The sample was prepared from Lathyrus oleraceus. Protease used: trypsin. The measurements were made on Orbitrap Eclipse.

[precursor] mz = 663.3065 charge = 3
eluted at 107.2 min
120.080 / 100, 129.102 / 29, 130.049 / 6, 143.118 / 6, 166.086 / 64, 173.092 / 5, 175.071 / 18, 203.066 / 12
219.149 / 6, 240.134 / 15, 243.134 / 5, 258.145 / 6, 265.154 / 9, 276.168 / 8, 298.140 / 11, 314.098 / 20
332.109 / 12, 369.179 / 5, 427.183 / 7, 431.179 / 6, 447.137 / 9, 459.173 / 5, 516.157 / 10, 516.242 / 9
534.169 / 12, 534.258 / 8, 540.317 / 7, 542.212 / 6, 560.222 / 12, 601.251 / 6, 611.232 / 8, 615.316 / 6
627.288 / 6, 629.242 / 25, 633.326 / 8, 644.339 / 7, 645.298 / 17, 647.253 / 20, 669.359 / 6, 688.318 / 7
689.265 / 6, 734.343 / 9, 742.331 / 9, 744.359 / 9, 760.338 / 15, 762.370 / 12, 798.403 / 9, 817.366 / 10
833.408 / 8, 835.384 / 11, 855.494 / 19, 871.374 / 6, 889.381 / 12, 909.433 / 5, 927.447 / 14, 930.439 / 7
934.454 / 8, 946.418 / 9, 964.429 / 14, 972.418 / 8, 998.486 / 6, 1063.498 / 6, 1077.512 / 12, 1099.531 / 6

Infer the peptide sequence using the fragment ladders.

Precursor: m/z 663.3065; charge: 3+; neutral mass: 1986.898 Da.

y ladder (C-terminus first), start = water + proton (19.018):
y1 166.086: +147.068 = F
y2 265.154: +99.068 = V
y4 540.317: +275.163 = maybe F + K; order not shown
y5 669.359: +129.042 = E
y6 798.403: +129.044 = E
y7 927.447: +129.044 = E
y8 998.486: +71.039 = A
y9 1099.531: +101.045 = T
From the end of the y ladder to the whole peptide (MH+): 888.37 = residues left unassigned

b ladder (N-terminus first), start = proton (1.007):
b2 203.066: +202.059 = maybe A + M, or D + S; order not shown
b3 332.109: +129.043 = E
b4 447.137: +115.028 = D
b5 534.169: +87.032 = S
b6 647.253: +113.084 = L/I
b7 760.338: +113.085 = L/I
b8 889.381: +129.043 = E

That gives <202.059>EDSLLETAEEE<275.163>VF; these steps do not settle the rest. Mass does not tell L from I, so L stands for either.

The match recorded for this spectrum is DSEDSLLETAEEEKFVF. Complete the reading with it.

202.059: DS, 202.059 by calculation
275.163: KF, 275.163 by calculation
The peptide's calculated mass is 1986.895 Da.

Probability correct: 0.99
Fragment annotation: 120.080 (imm F); 166.086 (y1); 173.092 (int TA); 175.071 (a2); 203.066 (b2); 240.134 (int EK-18); 243.134 (int LE); 258.145 (int EK); 265.154 (y2); 314.098 (b3-18); 332.109 (b3); 431.179 (int ETAE); 447.137 (b4); 459.173 (int AEEE); 516.157 (b5-18); 534.169 (b5); 534.258 (int EEKF); 540.317 (y4); 629.242 (b6-18); 647.253 (b6); 669.359 (y5); 742.331 (b7-18); 760.338 (b7); 798.403 (y6); 871.374 (b8-18); 889.381 (b8); 909.433 (y7-18); 927.447 (y7); 972.418 (b9-18); 998.486 (y8); 1099.531 (y9)